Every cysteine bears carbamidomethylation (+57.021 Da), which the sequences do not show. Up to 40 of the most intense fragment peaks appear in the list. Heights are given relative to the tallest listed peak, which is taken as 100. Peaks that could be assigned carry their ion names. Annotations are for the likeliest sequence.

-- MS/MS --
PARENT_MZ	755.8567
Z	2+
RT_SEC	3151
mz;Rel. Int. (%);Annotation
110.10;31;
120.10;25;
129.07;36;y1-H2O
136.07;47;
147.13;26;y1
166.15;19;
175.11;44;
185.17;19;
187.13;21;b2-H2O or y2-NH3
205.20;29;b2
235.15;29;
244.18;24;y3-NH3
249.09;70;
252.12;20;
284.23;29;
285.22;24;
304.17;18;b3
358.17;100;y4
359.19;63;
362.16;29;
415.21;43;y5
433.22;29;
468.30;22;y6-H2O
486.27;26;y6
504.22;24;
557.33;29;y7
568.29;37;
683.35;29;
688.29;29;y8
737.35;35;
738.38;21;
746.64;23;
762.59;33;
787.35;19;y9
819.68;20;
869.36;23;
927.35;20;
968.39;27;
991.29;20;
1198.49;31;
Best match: FGVSEGM[+15.9949]VMAAGPGGK [98%]
Mods: oxidation on M7
Elemental formula: C64H103N17O21S2
Error: +2.2 ppm
Matched intensity: 34%
Backbone bonds with an ion: 9 of 15
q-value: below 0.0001
Residues the ladder does not order: F1-G2, S4-M7, P13-G15

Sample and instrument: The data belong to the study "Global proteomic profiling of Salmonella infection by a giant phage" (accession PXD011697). Derived from Salmonella phage SPN3US. Digestion protease: trypsin. Source instrument: Orbitrap Fusion Lumos. Low-resolution MS/MS; allow 0.5 m/z on fragment masses.